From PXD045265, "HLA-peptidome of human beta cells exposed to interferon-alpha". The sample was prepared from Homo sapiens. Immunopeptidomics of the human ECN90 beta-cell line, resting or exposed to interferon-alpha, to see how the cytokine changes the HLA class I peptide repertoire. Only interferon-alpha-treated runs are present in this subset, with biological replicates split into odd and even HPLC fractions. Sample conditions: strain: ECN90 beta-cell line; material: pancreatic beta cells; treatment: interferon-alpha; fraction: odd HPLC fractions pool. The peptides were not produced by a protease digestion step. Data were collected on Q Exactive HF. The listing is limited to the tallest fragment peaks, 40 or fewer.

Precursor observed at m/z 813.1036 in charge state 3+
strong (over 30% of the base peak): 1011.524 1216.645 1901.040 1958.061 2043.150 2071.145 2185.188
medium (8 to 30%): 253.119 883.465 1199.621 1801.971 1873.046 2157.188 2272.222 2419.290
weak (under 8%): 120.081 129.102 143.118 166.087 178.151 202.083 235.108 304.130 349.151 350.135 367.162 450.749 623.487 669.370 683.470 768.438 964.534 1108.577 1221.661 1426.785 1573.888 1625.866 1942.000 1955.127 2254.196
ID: DGRLQVVDQPLPVRGGNVGINSF
Conf.: 99%
Modified residues: none
Formula: C106H173N33O33
Mass error: +0.7 ppm
Matched intensity: 92%
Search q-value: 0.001
From protein: Fatty acid synthase (FASN, P49327)
Position in protein: 371-393
Order not fixed by the main ion series: D1-V6, P12-R14, G15-N17
Peak assignments:
Imm-F	120.081
y1	166.087
internal-NS	202.083
y2-H2O	235.108
y2	253.119
y3-H2O	349.151
y3-NH3	350.135
y3	367.162
b6	669.370
b7	768.438
b8	883.465
b9	1011.524
b10	1108.577
y12-NH3	1199.621
y12	1216.645
b11	1221.661
y14	1426.785
b14	1573.888
b17	1801.971
a18	1873.046
b18	1901.040
b19	1958.061
a20	2043.150
b20	2071.145
a21	2157.188
b21	2185.188
b22-H2O	2254.196
b22	2272.222